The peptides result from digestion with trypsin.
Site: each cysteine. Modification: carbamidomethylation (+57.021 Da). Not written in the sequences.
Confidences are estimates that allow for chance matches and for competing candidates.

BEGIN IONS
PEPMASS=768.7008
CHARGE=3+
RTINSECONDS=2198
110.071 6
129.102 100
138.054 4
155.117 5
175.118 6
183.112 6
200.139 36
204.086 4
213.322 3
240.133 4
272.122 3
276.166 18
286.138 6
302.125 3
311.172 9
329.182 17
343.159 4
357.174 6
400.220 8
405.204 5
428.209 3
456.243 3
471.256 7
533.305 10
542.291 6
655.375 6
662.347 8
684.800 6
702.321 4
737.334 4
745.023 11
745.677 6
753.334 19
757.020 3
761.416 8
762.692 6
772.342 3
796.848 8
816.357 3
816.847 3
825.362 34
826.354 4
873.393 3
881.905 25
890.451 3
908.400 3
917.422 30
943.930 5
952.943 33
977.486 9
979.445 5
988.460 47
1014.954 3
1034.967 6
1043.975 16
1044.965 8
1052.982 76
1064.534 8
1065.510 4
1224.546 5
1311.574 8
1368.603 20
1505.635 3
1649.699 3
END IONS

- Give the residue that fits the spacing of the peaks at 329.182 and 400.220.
  Spacing 71.038 -> alanine (A), residue mass 71.037.

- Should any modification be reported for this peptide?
  Nope.

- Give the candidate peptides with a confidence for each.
  1) AKEAAALGSHGSCSSEVEKETR (confidence 0.99)

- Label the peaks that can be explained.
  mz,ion
1052.982,y20++
988.460,y19++
200.139,b2
825.362,y15++
952.943,y18++
917.422,y17++
881.905,y16++
1368.603,y12
753.334,y13++
276.166,y2
329.182,b3
1043.975,y20-H2O++
745.023,y21+++
533.305,y4
311.172,b3-H2O
977.486,y8
796.848,y14++
400.220,b4
1064.534,y9
662.347,y5
761.416,y6
1311.574,y11
471.256,b5
542.291,b6
762.692,precursor-H2O+++
655.375,b7
684.800,y12++
183.112,b2-NH3
110.071,imm. H
175.118,y1
979.445,y19-H2O++
943.930,y18-H2O++
1224.546,y10
405.204,y3
702.321,y20+++
343.159,internal EAAA
772.342,b16++
1649.699,y15
890.451,y7
873.393,y16-NH3++
816.357,y15-H2O++
272.122,internal EAA
816.847,y15-NH3++
1014.954,b20++